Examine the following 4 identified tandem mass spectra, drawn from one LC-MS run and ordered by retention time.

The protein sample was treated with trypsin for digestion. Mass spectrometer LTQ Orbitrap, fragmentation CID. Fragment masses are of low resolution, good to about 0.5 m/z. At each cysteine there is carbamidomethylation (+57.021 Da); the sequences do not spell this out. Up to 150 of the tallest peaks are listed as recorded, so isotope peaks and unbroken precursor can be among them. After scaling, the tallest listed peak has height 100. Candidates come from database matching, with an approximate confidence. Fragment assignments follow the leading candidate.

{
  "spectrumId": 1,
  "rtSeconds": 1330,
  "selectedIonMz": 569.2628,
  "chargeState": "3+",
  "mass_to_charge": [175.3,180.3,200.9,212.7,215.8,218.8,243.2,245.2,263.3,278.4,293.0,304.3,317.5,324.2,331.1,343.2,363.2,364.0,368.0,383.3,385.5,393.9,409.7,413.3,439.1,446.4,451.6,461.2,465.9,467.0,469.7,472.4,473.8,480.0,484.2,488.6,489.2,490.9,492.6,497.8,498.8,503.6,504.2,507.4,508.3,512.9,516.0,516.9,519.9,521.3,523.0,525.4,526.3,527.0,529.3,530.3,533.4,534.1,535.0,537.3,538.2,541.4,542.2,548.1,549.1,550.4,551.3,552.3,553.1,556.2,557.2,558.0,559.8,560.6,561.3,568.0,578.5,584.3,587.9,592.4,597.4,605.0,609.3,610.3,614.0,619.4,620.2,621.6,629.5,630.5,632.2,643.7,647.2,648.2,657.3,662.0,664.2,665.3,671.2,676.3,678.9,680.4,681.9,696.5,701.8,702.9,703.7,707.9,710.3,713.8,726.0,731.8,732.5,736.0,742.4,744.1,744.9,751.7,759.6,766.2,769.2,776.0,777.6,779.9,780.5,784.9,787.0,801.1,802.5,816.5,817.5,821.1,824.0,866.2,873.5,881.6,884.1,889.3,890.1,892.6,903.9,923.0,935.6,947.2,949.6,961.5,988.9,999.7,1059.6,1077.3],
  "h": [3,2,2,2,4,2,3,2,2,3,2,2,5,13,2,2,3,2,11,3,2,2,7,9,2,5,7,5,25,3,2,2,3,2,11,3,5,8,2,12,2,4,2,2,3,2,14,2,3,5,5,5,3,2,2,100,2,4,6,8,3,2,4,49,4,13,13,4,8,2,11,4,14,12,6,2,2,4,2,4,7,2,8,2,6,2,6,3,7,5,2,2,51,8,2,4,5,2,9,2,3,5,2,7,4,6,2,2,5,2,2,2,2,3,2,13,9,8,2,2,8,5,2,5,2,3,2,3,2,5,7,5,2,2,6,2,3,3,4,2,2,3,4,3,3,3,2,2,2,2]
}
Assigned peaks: 550.4 (y4), 647.2 (y5 +P), 324.2 (y5²⁺), 744.1 (y12²⁺), 465.9 (b8²⁺), 530.3 (b9²⁺ +E), 648.2 (y5 M+1)
Proposed peptide: M[+15.9949]AQEHGM[+15.9949]IEPFVER (prob. 99%)
Molecular formula: C72H112N20O24S2 | Matched intensity: 27% | Cleavages seen: 4 of 13

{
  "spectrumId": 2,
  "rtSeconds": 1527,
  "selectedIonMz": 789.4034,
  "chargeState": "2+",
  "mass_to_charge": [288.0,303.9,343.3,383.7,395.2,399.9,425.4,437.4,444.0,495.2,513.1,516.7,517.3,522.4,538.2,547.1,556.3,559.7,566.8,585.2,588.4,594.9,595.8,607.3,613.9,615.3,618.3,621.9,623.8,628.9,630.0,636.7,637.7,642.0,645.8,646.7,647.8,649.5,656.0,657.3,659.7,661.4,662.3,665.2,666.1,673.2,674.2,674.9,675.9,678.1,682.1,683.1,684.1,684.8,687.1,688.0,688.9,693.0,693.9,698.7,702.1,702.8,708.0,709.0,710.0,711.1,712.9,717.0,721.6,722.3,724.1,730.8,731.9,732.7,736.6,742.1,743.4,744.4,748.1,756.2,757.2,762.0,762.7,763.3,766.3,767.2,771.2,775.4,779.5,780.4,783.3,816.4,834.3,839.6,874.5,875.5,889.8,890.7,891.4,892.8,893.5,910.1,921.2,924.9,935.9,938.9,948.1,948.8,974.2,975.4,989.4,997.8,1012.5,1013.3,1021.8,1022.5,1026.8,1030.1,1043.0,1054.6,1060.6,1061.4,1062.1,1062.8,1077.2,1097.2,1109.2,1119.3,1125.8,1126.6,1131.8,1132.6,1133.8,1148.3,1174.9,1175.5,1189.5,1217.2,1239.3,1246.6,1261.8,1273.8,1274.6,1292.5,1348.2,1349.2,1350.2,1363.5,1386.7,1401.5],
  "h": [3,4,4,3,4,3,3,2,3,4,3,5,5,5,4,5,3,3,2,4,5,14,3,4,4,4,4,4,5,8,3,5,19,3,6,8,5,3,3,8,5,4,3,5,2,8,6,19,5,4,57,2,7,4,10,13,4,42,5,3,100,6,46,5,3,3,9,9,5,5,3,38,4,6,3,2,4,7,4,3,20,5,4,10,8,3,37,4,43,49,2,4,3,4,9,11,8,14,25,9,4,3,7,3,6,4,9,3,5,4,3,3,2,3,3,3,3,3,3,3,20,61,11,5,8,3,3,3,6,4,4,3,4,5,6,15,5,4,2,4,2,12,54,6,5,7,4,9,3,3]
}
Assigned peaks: 517.3 (y5), 687.1 (y7 +GL), 834.3 (y8 +M[+15.9949]), 1077.2 (y10 +RS), 1292.5 (y13 +GSA), 646.7 (y13²⁺), 1363.5 (y14 +A), 682.1 (y14²⁺), 657.3 (b7), 744.4 (b8 +S), 891.4 (b9 +M[+15.9949]), 948.1 (b10 +G), 1061.4 (b11 +L), 1175.5 (b12 +N), 1274.6 (b13 +V), 730.8 (b15²⁺ +EG), 874.5 (b9-NH3), 637.7 (b13²⁺ or y13-H2O²⁺), 780.4 (precursor-H2O²⁺)
Proposed peptide: TIAGSARSM[+15.9949]GLNVEGV (prob. 99%)
Molecular formula: C64H112N20O24S | Matched intensity: 31% | Cleavages seen: 11 of 15

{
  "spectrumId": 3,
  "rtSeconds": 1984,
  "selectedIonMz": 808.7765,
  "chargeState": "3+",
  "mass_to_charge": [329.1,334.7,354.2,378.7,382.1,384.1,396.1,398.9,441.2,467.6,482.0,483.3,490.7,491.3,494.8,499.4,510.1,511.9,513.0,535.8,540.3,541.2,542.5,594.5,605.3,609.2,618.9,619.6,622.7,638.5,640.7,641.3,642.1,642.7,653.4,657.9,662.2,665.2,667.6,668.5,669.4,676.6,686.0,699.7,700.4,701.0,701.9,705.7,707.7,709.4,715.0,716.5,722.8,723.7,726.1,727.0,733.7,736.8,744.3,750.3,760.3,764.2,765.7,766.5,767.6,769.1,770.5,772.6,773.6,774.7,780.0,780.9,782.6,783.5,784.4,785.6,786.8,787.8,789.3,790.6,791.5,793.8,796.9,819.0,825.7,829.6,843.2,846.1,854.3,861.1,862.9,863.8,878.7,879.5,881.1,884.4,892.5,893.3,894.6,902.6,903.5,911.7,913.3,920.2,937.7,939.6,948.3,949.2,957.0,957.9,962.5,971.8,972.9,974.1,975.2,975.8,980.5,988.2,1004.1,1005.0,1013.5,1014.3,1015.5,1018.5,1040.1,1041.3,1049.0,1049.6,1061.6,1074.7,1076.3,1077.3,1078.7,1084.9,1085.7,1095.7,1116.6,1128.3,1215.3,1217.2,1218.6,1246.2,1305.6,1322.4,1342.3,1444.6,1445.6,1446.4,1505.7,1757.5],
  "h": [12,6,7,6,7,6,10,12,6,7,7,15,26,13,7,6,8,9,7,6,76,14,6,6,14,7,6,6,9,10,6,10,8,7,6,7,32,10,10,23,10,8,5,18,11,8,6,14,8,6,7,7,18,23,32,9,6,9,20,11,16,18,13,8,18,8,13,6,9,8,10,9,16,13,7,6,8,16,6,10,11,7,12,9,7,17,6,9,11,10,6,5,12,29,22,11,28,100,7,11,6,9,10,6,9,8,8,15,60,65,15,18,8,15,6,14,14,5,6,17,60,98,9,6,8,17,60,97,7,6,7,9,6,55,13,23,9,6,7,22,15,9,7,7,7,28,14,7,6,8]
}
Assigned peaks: 329.1 (y3 +PGR), 483.3 (y5 +PG), 540.3 (y6 +G), 668.5 (y7 +K), 767.6 (y8 +V), 1095.7 (y11 +DVN), 662.2 (y13²⁺ +NL), 726.1 (y14²⁺ +K), 782.6 (y15²⁺ +L), 892.5 (y17²⁺ +YG), 957.0 (y18²⁺ +E), 1013.5 (y19²⁺ +L), 1084.9 (y21²⁺ +AA), 641.3 (b7), 722.8 (b14²⁺), 772.6 (b15²⁺ +V), 829.6 (b16²⁺ +N), 971.8 (b19²⁺ +VKG), 1078.7 (y11-NH3), 1116.6 (b23-H2O²⁺), 1074.7 (a11), 1049.0 (y20²⁺ or b21²⁺), 541.2 (y6 M+1), 669.4 (y7 M+1)
Proposed peptide: AGQAALEYGLKNLDVNVKGPGPGR (prob. 99%)
Molecular formula: C106H174N32O33 | Matched intensity: 29% | Cleavages seen: 15 of 23

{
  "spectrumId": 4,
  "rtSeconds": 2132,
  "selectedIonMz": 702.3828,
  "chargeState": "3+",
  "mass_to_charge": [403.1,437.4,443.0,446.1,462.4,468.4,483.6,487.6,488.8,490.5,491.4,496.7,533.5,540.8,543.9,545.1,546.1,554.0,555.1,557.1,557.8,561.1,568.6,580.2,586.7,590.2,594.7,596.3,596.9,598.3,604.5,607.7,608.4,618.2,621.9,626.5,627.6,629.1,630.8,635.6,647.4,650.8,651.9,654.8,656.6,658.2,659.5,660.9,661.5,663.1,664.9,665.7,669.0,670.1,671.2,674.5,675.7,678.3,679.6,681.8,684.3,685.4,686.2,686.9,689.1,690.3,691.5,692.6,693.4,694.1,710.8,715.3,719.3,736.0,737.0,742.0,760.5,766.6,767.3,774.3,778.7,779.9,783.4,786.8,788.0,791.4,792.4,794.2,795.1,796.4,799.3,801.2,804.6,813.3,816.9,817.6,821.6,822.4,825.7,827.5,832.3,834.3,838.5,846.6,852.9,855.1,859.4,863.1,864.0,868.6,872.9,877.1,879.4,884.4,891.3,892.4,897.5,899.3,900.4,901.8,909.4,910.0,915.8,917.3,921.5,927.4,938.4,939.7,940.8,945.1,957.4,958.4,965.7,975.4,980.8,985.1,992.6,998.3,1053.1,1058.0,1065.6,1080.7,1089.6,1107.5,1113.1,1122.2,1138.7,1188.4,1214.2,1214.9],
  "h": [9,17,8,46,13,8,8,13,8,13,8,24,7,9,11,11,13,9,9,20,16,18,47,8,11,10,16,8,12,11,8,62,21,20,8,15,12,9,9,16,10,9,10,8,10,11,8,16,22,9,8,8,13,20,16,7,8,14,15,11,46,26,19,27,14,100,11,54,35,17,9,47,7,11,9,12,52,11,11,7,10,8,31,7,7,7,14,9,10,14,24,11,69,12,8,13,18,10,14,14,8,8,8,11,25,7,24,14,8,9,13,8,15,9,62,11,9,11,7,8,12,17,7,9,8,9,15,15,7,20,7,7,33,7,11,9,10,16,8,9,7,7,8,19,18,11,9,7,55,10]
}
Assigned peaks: 693.4 (y6), 794.2 (y7 +T), 891.3 (y8 +P), 446.1 (y8²⁺), 496.7 (y9²⁺ +T), 1107.5 (y10 +D), 715.3 (b6), 899.3 (b8 +PS), 607.7 (b11²⁺ +VDT), 786.8 (b14²⁺ +PTC), 872.9 (b16²⁺ +AT), 965.7 (b18²⁺ +SV), 975.4 (y9-NH3), 647.4 (y12²⁺ or b12-H2O²⁺), 892.4 (y8 M+1), 900.4 (b8 M+1)
Proposed peptide: KVLNIFPSVDTPTCATSVR (prob. 95%)
Molecular formula: C92H153N25O29S | Matched intensity: 17% | Cleavages seen: 10 of 18